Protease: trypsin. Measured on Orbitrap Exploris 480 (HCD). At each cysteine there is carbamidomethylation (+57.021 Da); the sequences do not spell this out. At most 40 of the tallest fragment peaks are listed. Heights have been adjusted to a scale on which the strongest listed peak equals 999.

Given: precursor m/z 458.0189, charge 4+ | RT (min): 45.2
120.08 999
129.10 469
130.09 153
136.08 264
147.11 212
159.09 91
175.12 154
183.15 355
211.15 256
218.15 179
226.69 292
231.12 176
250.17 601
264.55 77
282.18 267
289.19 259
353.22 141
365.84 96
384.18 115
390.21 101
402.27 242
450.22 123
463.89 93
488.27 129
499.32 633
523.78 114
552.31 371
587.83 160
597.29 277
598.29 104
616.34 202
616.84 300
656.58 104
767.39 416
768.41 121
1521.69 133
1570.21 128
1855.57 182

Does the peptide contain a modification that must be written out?
None.

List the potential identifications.
* KHLLVNHFNAGVPLAAK	0.99

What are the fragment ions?
* 120.08 = imm. F
* 129.10 = y1-H2O
* 130.09 = y1-NH3
* 147.11 = y1
* 183.15 = internal PL-CO
* 211.15 = internal PL
* 218.15 = y2
* 250.17 = y5^2+
* 282.18 = internal PLA
* 289.19 = y3
* 353.22 = b6^2+
* 402.27 = y4
* 499.32 = y5
* 552.31 = b9^2+
* 587.83 = b10^2+
* 616.34 = b11^2+
* 616.84 = b11^2+ M+1